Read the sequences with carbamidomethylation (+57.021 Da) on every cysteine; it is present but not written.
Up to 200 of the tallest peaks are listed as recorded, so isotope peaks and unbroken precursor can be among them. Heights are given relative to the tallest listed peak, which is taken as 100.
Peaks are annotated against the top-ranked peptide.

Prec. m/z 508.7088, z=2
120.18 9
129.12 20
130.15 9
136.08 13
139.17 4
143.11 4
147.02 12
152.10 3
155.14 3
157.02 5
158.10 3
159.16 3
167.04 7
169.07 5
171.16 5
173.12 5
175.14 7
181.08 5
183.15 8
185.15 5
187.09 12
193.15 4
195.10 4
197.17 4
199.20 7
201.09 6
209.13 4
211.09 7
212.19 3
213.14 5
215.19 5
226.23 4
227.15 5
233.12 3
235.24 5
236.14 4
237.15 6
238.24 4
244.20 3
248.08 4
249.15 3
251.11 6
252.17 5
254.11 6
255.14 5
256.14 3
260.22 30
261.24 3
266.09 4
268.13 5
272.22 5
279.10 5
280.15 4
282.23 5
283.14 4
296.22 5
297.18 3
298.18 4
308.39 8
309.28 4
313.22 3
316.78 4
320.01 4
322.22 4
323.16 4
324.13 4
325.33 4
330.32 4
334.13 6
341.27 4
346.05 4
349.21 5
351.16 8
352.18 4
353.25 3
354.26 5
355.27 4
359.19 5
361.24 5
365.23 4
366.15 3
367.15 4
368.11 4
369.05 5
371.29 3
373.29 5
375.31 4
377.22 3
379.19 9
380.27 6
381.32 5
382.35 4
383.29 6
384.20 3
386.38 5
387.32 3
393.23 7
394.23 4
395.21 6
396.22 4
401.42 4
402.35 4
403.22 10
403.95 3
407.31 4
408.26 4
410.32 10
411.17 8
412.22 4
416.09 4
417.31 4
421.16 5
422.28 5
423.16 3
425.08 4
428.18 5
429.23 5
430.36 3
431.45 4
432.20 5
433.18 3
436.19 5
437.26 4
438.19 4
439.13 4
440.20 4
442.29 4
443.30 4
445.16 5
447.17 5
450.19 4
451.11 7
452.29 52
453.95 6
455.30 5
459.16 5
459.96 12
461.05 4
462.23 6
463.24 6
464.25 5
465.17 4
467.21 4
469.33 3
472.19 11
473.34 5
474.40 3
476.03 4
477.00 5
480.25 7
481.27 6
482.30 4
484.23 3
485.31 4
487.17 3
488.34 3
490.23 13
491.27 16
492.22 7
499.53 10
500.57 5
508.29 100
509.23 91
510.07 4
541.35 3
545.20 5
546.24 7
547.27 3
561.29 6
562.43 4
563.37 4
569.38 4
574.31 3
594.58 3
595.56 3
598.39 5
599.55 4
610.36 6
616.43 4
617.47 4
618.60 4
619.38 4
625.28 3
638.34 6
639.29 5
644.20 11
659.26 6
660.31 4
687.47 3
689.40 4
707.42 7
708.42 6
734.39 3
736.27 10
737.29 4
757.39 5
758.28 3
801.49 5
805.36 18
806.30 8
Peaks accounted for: 129.12 is y1-H2O; 147.02 is y1; 183.15 is a2; 193.15 is b2-H2O; 211.09 is b2; 260.22 is y2; 375.31 is y3; 447.17 is b4-H3PO4; 452.29 is y7^2+; 472.19 is y4; 541.35 is y5-H3PO4; 545.20 is b4; 659.26 is b6-H3PO4; 805.36 is y7-H3PO4
Assignment: IPS[Phospho]S[Phospho]PDLK
Estimated confidence: 99%
Chemical formula: C38H67N9O19P2; Mass error: +0.2 ppm; Species: Homo sapiens; Stretches of unproven order: none

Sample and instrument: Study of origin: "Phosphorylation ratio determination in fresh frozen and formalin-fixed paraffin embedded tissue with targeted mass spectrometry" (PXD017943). Sampled organism(s): Homo sapiens. Recorded for this sample: material: fresh frozen brain tissue; clinical group: normal brain. Measurements were performed with Orbitrap Fusion Lumos as the instrument. Low-resolution MS/MS; allow 0.5 m/z on fragment masses.